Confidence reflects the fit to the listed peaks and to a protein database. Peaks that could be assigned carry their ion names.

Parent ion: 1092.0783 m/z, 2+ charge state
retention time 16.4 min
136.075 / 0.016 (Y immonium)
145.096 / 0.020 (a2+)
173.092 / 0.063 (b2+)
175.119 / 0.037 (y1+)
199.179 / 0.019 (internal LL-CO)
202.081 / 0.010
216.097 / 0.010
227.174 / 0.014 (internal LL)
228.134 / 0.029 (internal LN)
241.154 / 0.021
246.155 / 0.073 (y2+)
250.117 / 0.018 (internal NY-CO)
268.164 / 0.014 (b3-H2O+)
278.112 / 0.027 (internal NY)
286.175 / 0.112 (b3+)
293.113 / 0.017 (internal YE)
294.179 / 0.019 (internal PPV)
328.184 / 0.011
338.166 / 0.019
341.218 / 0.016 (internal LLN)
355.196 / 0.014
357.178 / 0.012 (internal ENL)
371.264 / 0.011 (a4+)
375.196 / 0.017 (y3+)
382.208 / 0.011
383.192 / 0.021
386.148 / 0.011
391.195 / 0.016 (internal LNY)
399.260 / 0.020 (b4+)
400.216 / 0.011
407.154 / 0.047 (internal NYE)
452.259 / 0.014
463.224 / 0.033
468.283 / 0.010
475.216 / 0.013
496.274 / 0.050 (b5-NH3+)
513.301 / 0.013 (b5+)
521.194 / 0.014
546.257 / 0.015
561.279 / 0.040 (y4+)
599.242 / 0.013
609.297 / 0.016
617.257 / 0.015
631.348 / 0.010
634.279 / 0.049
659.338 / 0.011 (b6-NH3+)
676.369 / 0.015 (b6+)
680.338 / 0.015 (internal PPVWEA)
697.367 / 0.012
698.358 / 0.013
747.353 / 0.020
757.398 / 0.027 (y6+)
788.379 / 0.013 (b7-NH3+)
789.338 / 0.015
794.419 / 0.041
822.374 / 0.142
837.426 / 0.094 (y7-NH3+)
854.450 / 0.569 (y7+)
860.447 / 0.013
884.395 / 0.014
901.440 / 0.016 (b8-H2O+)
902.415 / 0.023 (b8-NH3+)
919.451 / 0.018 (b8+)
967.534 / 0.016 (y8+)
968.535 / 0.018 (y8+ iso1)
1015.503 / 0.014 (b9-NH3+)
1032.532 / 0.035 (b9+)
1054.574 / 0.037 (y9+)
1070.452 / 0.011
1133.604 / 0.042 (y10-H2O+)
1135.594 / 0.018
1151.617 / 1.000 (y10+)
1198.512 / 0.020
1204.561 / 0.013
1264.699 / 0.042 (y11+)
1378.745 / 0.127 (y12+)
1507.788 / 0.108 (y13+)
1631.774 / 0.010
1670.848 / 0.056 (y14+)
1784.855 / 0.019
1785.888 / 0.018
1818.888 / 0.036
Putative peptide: TALLNYENLPSLPPVWEAR (99%)
Observed mass: 2182.142 Da

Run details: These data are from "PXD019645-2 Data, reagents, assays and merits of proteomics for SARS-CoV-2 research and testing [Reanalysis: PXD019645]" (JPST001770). Proteins were cut into peptides with trypsin. What were the spectra measured on? Orbitrap Fusion Lumos.